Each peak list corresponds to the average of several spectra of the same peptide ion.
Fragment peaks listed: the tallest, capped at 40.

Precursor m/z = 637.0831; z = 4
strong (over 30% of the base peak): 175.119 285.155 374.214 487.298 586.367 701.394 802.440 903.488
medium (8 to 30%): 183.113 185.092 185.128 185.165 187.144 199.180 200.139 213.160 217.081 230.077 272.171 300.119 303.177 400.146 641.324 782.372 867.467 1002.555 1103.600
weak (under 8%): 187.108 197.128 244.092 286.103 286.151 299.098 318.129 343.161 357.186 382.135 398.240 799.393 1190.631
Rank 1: AVNLNEGTLTLNDSTVTTDVIAQR, secure
Modified residues: none; Calculated monoisotopic mass: 2544.3031 Da; Share of listed intensity explained: 82%; Backbone bonds with an ion: 15 of 23; From protein: Antigen 43 (flu, P39180); Location: 511-534; Protein's organism: Escherichia coli; Order not fixed by the main ion series: A1-N3, N5-E6, G7-T8, L9-D13
Annotated peaks: 175.119 [y1]; 185.128 [IA internal]; 185.165 [VI-CO internal]; 213.160 [VI internal]; 217.081 [TD internal]; 230.077 [ND internal]; 244.092 [NE internal]; 285.155 [b3]; 286.151 [y2-NH3]; 300.119 [TTD-H2O internal]; 303.177 [y2]; 318.129 [TTD internal]; 343.161 [LND internal]; 357.186 [y3-NH3]; 374.214 [y3]; 398.240 [b4]; 487.298 [y4]; 586.367 [y5]; 641.324 [b6]; 701.394 [y6]; 782.372 [b8-NH3]; 799.393 [b8]; 802.440 [y7]; 903.488 [y8]; 1002.555 [y9]; 1103.600 [y10]; 1190.631 [y11]

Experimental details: The origin of the sample is Escherichia coli. Fragmentation type: HCD.